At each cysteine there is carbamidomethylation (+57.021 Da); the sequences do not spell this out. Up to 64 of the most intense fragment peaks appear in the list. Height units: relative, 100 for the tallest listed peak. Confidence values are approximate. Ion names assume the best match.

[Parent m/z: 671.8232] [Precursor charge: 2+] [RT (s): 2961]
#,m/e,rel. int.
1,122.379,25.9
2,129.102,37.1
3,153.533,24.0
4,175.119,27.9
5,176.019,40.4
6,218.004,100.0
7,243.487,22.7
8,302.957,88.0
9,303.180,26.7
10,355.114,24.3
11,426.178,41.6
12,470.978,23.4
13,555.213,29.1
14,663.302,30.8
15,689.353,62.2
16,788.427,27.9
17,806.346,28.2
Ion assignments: 175.12 [y1], 303.18 [y2], 426.18 [b3], 555.21 [b4], 663.30 [precursor-NH3++], 689.35 [y5], 788.43 [y6]
Best hit: [Gln->pyro-Glu]-QWQEVEKEQR, probability 99%
Molecular formula: C58H87N17O20
Monoisotopic mass: 1341.6313 Da
Mass error: +0.4 ppm
Cleavages seen: 5 of 9
Organism: Homo sapiens
Order taken from the database: Q1-Q3, E6-E8

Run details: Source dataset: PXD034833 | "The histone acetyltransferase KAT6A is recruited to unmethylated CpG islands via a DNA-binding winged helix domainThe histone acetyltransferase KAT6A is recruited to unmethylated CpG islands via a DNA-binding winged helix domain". The sample analysed here came from Homo sapiens. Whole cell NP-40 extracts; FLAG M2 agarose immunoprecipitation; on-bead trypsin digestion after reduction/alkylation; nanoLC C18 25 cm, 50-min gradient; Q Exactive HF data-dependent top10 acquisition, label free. Conditions of this sample: strain: HEK293; material: cells; extract: FLAG immunoprecipitation. The peptides result from digestion with trypsin. The instrument in this experiment was Q Exactive HF; ions were fragmented by HCD.